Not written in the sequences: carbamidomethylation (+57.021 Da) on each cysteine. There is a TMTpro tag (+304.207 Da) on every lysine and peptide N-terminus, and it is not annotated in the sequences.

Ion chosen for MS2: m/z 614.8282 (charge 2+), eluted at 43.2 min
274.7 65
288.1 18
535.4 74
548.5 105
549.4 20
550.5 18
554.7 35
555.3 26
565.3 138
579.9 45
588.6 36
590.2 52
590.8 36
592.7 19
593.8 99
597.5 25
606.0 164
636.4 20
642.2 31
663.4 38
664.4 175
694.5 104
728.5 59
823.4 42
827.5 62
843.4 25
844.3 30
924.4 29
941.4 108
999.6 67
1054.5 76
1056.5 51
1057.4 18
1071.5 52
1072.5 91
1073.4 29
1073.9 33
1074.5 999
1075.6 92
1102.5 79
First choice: TEENYIR, 0.99
Mods: only the fixed ones; Theoretical neutral mass: 1227.6420 Da; Intensity explained: 28%; Backbone bonds with an ion: 5 of 6; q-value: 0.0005; Source protein: Ninein (Nin, Q61043); Position in protein: 464-470; Protein's organism: Mus musculus; Measured neutral mass: 1227.642 Da
Annotation: b2 535.4, y4 565.3, precursor-H2O++ 606.0, a3 636.4, b3 664.4, y5 694.5, y6 823.4, b5-NH3 924.4, b5 941.4, b6 1054.5

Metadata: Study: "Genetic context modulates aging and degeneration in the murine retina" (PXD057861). Sample species: Mus musculus. Experimental condition: material: retina; mixed conditions: nine mouse strains at 4, 12 and 18 months, both sexes, plus pooled carrier channel. Proteins were subjected to digestion with trypsin. Precursors were fragmented using CID; instrument: Orbitrap Eclipse. Expect fragment mass errors of up to 0.5 m/z.